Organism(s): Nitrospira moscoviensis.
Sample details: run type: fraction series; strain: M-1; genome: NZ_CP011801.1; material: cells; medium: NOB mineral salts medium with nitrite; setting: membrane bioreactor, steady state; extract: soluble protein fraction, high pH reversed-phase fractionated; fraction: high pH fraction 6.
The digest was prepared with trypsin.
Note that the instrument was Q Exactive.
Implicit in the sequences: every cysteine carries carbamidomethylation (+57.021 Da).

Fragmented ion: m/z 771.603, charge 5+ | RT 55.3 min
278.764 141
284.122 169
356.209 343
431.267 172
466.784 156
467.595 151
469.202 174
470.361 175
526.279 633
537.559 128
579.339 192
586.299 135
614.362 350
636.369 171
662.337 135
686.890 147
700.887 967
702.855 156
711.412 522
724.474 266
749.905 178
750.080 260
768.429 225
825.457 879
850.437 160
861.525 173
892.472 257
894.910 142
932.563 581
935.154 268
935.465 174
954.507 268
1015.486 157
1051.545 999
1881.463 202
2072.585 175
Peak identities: 614.362 (y6), 711.412 (y7), 356.209 (y7^2), 768.429 (y8), 825.457 (y9), 954.507 (y10), 1051.545 (y11), 526.279 (y11^2), 724.474 (b6), 861.525 (b7), 431.267 (b7^2), 932.563 (b8), 466.784 (b8^2), 579.339 (b10^2), 636.369 (b11^2), 700.887 (b12^2), 467.595 (b12^3), 892.472 (b24^3), 935.154 (b25^3), 284.122 (int(PEG)), 469.202 (int(PQNE))
Best hit: RVEILLHAPQNEPPASVDRPQQAQQPEGGPPAISAR
How sure: fairly high, 90%
PTMs: none; Molecular formula: C166H269N53O53; Monoisotopic mass: 3852.9983 Da; Share of listed intensity explained: 76%; Bonds covered: 13 of 35; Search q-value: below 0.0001; From protein: OmpA-like domain-containing protein (NITMOv2_0169, A0A0K2G6X2); Residues: 419-454; Species: Nitrospira moscoviensis; Measured neutral mass: 3852.979 Da